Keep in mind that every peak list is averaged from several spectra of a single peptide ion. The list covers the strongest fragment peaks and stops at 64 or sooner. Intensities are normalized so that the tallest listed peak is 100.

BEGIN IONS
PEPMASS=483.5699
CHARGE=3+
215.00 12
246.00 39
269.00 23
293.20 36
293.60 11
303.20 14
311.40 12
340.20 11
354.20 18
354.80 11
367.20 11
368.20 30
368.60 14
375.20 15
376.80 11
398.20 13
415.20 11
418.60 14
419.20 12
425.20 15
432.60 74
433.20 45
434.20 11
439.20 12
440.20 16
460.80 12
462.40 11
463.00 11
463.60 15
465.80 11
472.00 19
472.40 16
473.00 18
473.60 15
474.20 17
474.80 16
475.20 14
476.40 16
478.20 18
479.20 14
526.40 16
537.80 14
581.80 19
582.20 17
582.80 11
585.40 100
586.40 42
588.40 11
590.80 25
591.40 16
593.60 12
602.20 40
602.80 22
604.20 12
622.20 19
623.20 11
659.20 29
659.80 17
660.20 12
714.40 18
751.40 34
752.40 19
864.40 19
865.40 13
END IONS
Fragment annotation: 246.00 [y2]; 375.20 [y3]; 585.40 [y5]; 293.20 [y5^2]; 714.40 [y6]; 526.40 [y9^2]; 590.80 [y10^2]; 269.00 [b2]; 398.20 [b3]; 622.20 [b5]; 368.20 [b6^2]; 864.40 [b7]; 432.60 [b7^2]; 537.80 [b9^2]; 602.20 [b10^2]; 604.20 [b5-H2O]; 586.40 [y5 13C]; 865.40 [b7 13C]
Possible sequences:
#1 MHESHLEPIEAR - high
Calculated mass: 1447.6878 Da
Backbone bonds with an ion: 7 of 11
Residues whose order the peaks leave open: M1-H2, S4-H5, P8-I9, A11-R12

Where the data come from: organism=Danio rerio. Ion dissociation was performed by CID. The fragment scans are low resolution (about ±0.5 m/z).